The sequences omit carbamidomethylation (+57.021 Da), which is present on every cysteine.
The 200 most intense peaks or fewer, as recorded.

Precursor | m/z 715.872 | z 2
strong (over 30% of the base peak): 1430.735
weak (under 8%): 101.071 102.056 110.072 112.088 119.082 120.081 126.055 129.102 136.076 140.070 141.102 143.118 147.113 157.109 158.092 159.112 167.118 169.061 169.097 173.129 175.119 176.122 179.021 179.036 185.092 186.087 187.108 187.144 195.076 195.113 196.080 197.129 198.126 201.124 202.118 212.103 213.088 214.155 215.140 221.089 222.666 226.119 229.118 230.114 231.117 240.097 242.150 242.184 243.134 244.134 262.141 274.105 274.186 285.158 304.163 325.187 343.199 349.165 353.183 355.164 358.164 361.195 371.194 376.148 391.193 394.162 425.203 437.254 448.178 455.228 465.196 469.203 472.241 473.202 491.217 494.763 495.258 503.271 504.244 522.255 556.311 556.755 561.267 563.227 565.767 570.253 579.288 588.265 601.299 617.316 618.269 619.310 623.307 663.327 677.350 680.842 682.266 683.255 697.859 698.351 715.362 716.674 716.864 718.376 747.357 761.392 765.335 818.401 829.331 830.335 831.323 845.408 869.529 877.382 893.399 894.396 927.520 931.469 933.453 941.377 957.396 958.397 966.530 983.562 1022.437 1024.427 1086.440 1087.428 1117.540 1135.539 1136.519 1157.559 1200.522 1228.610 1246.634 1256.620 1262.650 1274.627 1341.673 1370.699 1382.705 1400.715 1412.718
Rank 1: APQENISLGPQVR + a sodium ion in place of a proton (+21.982 Da) (site open) (25%)
Ion assignments:
101.071  imm. Q
112.088  imm. R-NH3
141.102  a2+
157.109  y1-H2O+
158.092  y1-NH3+
169.097  b2+
175.119  y1+
176.122  y1+ isotope
274.186  y2+
448.178  b4+
556.311  y5+
623.307  y11-NH3++
869.529  y8+
966.530  y9-NH3+
983.562  y9+
1117.540  y10-NH3+
1157.559  b11+
1256.620  b12+
1262.650  y11+
1341.673  y12-H2O+
1430.735  p+

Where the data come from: Source organism: Verticillium dahliae JR2. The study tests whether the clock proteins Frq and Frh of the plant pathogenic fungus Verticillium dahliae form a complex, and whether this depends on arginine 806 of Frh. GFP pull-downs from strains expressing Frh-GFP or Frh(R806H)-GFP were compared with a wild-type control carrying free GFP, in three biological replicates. Digestion protease: trypsin. What were the spectra measured on? Q Exactive HF. The peak lists were processed by MaxQuant, which moves fragments of known charge to their 1+ m/z.